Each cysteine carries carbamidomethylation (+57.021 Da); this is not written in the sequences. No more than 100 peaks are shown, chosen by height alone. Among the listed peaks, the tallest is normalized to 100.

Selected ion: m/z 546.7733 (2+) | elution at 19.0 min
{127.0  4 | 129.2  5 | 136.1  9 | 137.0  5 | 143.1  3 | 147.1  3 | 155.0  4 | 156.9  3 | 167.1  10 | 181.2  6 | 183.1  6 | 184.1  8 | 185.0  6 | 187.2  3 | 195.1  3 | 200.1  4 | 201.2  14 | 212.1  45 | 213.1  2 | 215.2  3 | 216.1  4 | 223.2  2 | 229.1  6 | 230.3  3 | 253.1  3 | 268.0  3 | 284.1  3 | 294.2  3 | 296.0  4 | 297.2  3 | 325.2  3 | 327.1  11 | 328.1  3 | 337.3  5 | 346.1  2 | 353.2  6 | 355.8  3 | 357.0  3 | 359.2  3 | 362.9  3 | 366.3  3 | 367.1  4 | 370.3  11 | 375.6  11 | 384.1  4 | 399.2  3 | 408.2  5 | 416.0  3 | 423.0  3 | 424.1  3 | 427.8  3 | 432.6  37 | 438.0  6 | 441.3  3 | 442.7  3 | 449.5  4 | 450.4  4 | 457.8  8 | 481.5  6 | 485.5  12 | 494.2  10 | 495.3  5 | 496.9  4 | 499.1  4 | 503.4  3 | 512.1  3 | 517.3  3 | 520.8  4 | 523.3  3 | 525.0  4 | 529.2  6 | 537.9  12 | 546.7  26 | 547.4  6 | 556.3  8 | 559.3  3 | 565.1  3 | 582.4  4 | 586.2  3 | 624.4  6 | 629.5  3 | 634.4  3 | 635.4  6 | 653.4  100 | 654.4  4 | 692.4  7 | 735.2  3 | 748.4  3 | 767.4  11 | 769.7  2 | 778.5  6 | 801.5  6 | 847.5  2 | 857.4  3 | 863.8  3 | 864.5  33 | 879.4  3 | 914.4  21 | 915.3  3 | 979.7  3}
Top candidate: IDPNPADSQK[Label:13C(6)15N(2)], 0.99
Mass error: -1.7 ppm; Matched intensity: 37%; Protein's organism: Homo sapiens; Precursor neutral mass: 1091.532 Da; Order not fixed by the main ion series: I1-D2, S8-K10
Peak assignments: 370.3 (y3+), 485.5 (y4+), 556.3 (y5+), 653.4 (y6+), 327.1 (y6++), 767.4 (y7+), 864.5 (y8+), 432.6 (y8++), 635.4 (y6-H2O+), 847.5 (y8-NH3+), 201.2 (a2+), 537.9 (prec-H2O++), 654.4 (y6+ M+1)

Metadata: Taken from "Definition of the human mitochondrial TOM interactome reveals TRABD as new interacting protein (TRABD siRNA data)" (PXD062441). Species of origin: Homo sapiens. The study maps the human mitochondrial TOM complex interactome and identifies TRABD as a new interactor. In this dataset, HEK293 cells were treated with TRABD siRNA or non-targeting siRNA, SILAC labelled, and lysates were mixed to measure the effect of TRABD knockdown on the cellular proteome, in four biological replicates with a label switch. Conditions of this sample: strain: HEK293 Flp-In T-REx; material: whole cell lysate; medium: SILAC DMEM high glucose with 10% dialyzed FBS; time: 72 h after siRNA transfection; silac mix: TRABD siRNA versus non-targeting siRNA. Proteins were subjected to digestion with trypsin. The fragmentation method was HCD, and the measurements were made on Orbitrap Ascend. Expect fragment mass errors of up to 0.5 m/z.